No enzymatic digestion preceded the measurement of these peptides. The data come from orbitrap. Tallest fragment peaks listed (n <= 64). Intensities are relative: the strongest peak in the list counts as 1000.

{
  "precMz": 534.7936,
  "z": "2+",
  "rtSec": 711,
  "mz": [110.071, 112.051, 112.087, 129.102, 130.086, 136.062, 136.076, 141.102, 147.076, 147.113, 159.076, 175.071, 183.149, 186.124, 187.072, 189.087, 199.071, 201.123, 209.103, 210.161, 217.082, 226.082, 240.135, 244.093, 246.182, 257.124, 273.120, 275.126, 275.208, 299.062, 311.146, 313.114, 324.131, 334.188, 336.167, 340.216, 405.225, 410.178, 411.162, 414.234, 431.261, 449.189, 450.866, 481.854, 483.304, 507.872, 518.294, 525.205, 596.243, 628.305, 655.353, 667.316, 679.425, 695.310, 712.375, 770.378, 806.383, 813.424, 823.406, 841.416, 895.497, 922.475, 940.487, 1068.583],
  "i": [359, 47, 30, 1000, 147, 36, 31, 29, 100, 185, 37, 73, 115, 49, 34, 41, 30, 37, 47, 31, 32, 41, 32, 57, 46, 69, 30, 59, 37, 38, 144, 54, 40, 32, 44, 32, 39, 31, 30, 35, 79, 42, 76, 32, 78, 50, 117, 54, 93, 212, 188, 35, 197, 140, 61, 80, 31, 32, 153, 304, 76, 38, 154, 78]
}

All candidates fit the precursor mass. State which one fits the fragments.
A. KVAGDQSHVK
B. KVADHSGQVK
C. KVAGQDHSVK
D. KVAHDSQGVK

Candidate B.

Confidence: almost certain
Fragment ions: 147.113 [y1+]; 246.182 [y2+]; 431.261 [y4+]; 518.294 [y5+]; 655.353 [y6+]; 770.378 [y7+]; 841.416 [y8+]; 940.487 [y9+]; 414.234 [b4+]; 823.406 [b8+]; 922.475 [b9+]; 129.102 [y1-H2O+]; 130.086 [y1-NH3+]; 210.161 [b2-H2O+]; 806.383 [b8-NH3+]; 1068.583 [p+]; 273.120 [internal SGQ]; 324.131 [internal ADH]; 410.178 [internal HSGQ]; 411.162 [internal ADHS]; 110.071 [immonium H]